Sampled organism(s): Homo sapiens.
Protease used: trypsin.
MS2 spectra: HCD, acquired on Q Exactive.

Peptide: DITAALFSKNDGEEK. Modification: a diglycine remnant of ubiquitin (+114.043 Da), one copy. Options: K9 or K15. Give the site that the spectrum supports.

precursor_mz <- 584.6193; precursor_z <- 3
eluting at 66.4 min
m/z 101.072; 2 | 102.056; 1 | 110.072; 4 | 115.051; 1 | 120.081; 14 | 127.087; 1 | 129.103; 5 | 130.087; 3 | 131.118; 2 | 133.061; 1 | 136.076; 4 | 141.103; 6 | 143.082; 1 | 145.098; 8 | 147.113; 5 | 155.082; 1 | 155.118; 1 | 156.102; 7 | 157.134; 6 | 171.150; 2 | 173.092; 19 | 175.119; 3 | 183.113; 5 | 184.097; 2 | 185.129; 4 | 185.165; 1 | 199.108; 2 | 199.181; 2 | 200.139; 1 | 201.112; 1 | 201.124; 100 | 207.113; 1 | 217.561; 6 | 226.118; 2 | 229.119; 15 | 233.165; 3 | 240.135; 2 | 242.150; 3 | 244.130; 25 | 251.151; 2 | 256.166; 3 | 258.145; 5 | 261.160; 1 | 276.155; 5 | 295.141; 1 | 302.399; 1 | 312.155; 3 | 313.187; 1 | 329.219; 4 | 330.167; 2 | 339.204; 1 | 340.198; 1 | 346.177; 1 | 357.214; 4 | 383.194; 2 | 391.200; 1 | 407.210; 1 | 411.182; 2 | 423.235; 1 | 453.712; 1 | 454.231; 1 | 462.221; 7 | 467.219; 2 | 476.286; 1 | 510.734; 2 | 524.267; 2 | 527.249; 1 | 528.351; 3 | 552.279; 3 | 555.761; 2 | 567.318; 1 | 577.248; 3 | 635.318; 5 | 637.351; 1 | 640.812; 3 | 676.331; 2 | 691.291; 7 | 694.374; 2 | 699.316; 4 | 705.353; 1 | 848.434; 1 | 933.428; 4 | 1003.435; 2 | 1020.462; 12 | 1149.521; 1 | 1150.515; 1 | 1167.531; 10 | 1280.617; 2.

Looking at y(1) at 147.113, y(2) at 276.155 and y(4) at 462.221, the match is with K9, not with K15. The modification resides on K9; written in full, DITAALFSK[+114.0429]NDGEEK.

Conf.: 0.99
Matched peaks: y(1) +K 147.113, y(2) +E 276.155, y(4) +GE 462.221, y(5) +D 577.248, y(6) +N 691.291, y(7) +K[+114.0429] 933.428, y(7)++ 467.219, y(8) +S 1020.462, y(8)++ 510.734, y(9) +F 1167.531, y(10) +L 1280.617, y(10)++ 640.812, y(11)++ +A 676.331, b(2) +DI 229.119, b(3) +T 330.167, y(1)-H2O 129.103, y(1)-NH3 130.087, y(2)-H2O 258.145, y(8)-NH3 1003.435, y(9)-H2O 1149.521, y(9)-NH3 1150.515, b(3)-H2O 312.155, b(4)-H2O 383.194, b(5)-H2O 454.231, b(6)-H2O 567.318, a(2) 201.124, int. AA 143.082, int. TA-CO 145.098, int. TA-H2O 155.082, int. AL-CO 157.134, int. TA 173.092, int. AL 185.129, int. TAA-H2O 226.118, int. LF-CO 233.165, int. TAA 244.130, int. AAL 256.166, int. LF 261.160, int. ITAA 357.214, immonium E 102.056, immonium F 120.081
Probably co-isolated: LC[+57.0215]HLLGM[+15.9949]NVM[+15.9949]EFTR [z=3] - y(1) 175.119, b(3) 411.182, y(3) 423.235, b(4) 524.267, y(4) 552.279, b(5) 637.351, b(6) 694.374, y(5) 699.316